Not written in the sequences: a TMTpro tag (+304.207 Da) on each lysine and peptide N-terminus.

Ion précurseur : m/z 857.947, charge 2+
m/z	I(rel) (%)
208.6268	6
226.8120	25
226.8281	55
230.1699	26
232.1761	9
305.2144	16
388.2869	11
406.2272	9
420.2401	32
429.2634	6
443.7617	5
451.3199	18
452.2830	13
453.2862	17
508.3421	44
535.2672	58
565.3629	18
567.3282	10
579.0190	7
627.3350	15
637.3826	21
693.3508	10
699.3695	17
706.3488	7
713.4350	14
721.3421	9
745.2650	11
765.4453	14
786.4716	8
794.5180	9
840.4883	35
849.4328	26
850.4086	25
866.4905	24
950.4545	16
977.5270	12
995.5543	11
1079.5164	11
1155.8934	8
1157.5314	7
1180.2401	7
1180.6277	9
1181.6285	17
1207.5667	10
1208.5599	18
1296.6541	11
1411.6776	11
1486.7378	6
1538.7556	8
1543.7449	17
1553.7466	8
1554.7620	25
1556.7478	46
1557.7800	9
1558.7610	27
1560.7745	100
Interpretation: DDWQTQEGK
Confidence: 99%
Modifications: only the fixed ones; Elemental formula: C62[13C]14H117N15[15N]4O25; Monoisotopic mass: 1713.8819 Da; Backbone bonds with an ion: 8 of 8; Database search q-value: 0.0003; Precursor neutral mass: 1713.879 Da; Stretches of unproven order: none
Matched peaks: b2 = 535.2672; y2 = 508.3421; b1 = 420.2401; precursor-NH3++ = 849.4328; y5 = 866.4905; y3 = 637.3826; y1 = 451.3199; whole tag = 305.2144; b5 = 950.4545; y4 = 765.4453; y6-NH3 = 977.5270; b7 = 1207.5667; a3 = 693.3508; y7 = 1180.6277; b3 = 721.3421

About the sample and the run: Cleavage enzyme: trypsin. Mass spectrometer: Orbitrap Fusion Lumos.